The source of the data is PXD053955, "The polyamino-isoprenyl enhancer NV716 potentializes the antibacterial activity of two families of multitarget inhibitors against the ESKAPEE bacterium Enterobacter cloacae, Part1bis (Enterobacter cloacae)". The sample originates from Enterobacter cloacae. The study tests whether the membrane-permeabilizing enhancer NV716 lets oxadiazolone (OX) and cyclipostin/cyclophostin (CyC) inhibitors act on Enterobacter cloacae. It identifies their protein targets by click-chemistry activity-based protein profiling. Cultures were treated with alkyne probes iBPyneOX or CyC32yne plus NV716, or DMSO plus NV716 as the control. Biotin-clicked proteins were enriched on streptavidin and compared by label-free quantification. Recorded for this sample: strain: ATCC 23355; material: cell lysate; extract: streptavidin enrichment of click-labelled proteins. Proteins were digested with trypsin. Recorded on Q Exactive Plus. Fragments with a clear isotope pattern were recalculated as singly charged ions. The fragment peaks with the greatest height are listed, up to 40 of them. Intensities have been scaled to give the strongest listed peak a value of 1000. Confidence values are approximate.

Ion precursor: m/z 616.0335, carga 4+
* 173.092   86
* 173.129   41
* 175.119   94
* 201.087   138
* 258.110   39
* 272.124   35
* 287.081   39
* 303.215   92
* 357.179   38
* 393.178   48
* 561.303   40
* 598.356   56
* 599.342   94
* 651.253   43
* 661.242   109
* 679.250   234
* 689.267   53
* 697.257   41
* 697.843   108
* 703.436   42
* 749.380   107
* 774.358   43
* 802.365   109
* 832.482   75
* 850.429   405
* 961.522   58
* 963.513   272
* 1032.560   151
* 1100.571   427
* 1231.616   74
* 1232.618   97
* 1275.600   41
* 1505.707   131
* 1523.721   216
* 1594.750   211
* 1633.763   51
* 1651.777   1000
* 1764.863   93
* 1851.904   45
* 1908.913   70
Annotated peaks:
m/z 173.092: int(AE-CO)
m/z 175.119: y1
m/z 201.087: int(AE)
m/z 258.110: int(GAE)
m/z 303.215: y2
m/z 393.178: b3
m/z 561.303: y4
m/z 679.250: b6-H2O
m/z 697.257: b6
m/z 697.843: y11^2
m/z 749.380: y6
m/z 850.429: y7
m/z 963.513: y8
m/z 1100.571: y9
m/z 1231.616: y10
m/z 1232.618: y10 isotope
m/z 1505.707: y12-H2O
m/z 1523.721: y12
m/z 1594.750: y13
m/z 1633.763: y14-H2O
m/z 1651.777: y14
m/z 1764.863: y15
m/z 1851.904: y16
m/z 1908.913: y17
Proposed peptides:
1) QTYC[Carbamidomethyl]GSIGAEYMHITSTEEKR: 99%
Mods: carbamidomethylation on C4; Calculated mass: 2460.1050 Da; Bonds covered: 16 of 20; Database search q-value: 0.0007; Observed mass: 2460.105 Da; Residues whose order the peaks leave open: Q1-Y3, S16-T17